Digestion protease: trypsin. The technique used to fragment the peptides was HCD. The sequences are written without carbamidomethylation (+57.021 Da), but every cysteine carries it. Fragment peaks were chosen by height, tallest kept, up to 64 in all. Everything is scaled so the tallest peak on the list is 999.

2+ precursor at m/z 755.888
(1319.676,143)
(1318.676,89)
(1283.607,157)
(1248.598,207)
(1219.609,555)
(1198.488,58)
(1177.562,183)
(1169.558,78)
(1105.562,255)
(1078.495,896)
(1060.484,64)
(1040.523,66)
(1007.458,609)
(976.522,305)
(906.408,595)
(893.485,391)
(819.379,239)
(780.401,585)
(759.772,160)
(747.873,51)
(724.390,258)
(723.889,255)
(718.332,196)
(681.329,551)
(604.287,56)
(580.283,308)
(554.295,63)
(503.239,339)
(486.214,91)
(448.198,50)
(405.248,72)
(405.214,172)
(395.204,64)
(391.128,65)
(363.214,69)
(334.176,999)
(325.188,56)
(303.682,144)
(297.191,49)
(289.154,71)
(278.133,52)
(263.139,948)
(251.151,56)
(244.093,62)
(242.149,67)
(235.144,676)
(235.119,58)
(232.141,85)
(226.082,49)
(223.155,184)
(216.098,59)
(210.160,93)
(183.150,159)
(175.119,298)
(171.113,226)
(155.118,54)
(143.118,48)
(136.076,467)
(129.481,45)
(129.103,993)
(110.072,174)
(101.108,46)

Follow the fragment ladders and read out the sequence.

Precursor neutral mass is 1509.761 Da (m/z 755.888, charge state 2+).

Beginning at water plus a proton (19.018), read the y ions from the C-terminus:
y1 175.119: +156.101 = R
y2 232.141: +57.022 = G
y3 395.204: +163.063 = Y
y5 580.283: +185.079 = maybe A + N, or G + Q; order not shown
y6 681.329: +101.046 = T
y7 780.401: +99.072 = V
y8 893.485: +113.084 = L/I
y9 1040.523: +147.038 = M(+15.99)
y10 1169.558: +129.035 = E
y11 1283.607: +114.049 = N
From the last y ion to the whole peptide (MH+): 227.16 = maybe K + V; order not shown

So far the sequence reads {227.16}NEM(+15.99)LVT{185.079}YGR, with masses in place of the unread parts. Any L could be I.

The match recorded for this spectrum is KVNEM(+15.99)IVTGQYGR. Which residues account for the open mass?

227.16 = KV (calculated 227.163)
185.079 = GQ (calculated 185.080)
The whole peptide comes to 1509.761 Da, against 1509.761 measured.

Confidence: confident, 99%
Peak labels: 101.108 -> a1, 136.076 -> Y immonium, 175.119 -> y1, 210.160 -> b2-H2O, 232.141 -> y2, 325.188 -> b3-NH3, 391.128 -> int(NEM(+15.99)), 395.204 -> y3, 554.295 -> b5-CH4SO, 580.283 -> y5, 681.329 -> y6, 723.889 -> precursor-CH4SO(2+), 724.390 -> precursor-CH4SO(2+)+i, 780.401 -> y7, 893.485 -> y8, 976.522 -> y9-CH4SO, 1040.523 -> y9, 1105.562 -> y10-CH4SO, 1169.558 -> y10, 1219.609 -> y11-CH4SO, 1283.607 -> y11, 1318.676 -> y12-CH4SO, 1319.676 -> y12-CH4SO+i
Probably mixed in: VYAVATSTNTPCAR (2+, m/z 755.87): 263.139 -> b2, 334.176 -> b3, 503.239 -> y4, 604.287 -> y5, 718.332 -> y6, 819.379 -> y7, 906.408 -> y8, 1007.458 -> y9, 1078.495 -> y10, 1177.562 -> y11, 1248.598 -> y12